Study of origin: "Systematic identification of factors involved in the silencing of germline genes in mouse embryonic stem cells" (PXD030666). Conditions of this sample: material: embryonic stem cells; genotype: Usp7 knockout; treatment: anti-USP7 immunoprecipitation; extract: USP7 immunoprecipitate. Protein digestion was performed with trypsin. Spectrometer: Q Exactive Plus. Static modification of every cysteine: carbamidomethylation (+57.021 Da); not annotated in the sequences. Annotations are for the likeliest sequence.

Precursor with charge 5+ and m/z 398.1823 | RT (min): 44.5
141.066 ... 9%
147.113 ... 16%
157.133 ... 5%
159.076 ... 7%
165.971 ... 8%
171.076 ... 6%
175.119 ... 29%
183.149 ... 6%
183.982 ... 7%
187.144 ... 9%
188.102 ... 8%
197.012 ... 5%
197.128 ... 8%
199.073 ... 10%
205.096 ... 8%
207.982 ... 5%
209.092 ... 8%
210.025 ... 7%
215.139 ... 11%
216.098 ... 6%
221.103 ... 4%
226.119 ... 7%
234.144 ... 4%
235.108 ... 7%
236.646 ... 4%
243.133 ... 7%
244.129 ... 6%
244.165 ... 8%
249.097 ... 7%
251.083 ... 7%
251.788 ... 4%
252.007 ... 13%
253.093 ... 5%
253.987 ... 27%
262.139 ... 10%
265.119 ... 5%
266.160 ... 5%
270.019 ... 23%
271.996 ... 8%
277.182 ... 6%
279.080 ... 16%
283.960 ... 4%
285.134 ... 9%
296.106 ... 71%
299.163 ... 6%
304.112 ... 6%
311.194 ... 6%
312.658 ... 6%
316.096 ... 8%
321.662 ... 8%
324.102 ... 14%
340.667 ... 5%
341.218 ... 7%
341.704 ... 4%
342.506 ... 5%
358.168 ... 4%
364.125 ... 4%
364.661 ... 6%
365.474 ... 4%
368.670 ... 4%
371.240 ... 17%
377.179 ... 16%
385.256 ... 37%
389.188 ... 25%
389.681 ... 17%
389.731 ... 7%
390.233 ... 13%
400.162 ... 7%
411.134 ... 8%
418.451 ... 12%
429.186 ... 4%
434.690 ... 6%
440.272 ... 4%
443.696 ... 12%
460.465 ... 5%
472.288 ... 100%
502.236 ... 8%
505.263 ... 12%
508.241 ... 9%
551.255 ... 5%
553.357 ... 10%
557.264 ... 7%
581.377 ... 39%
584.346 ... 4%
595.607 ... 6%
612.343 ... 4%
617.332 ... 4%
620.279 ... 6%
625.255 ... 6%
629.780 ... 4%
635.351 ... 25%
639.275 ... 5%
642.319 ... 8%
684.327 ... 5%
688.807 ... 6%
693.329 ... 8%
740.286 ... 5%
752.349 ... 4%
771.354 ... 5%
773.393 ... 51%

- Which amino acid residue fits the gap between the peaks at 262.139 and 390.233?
  Taking the difference yields 128.094, in agreement with lysine (K), residue mass 128.095.

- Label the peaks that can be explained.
  y1 +K	147.11
y2 +D	262.14
y3 +K	390.23
y4 +D	505.26
y5 +H	642.32
y5^2+	321.66
y7^2+ +DE	443.70
y11^2+	693.33
y12^3+ +H	508.24
y13^3+ +F	557.26
y14^3+ +D	595.61
b9^2+	551.26
y2-H2O	244.13
y5-H2O^2+	312.66
y6-H2O^2+	377.18
y7-H2O^2+	434.69
y10-H2O^2+	620.28
y11-H2O^2+	684.33

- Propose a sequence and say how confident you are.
  #1 MADFHKEELDEHDKDK (confident, 99%)

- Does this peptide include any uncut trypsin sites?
  Yes: after K6 and K14 (2 in all).